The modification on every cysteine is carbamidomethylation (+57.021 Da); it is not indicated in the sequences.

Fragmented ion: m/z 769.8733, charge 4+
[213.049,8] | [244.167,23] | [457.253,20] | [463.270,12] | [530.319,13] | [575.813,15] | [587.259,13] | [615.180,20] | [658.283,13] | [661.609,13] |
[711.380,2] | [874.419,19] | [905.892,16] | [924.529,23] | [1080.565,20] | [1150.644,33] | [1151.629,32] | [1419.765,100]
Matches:
#1 FKNESESSASSSTDSIPATPEPELKPGQR (toss-up)
Precursor neutral mass: 3075.464 Da
Labelled peaks: 1419.77 = y13, 924.53 = y8, 457.25 = y4, 575.81 = y10 2+

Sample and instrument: Sampled organism(s): Candida albicans. Conditions of this sample: strain: T0; genotype: wild type; material: cells; medium: YPD; time: exponential phase (OD 1.0-1.5). Enzyme used for proteolysis: trypsin. The mass spectrometer used for acquisition was Q Exactive.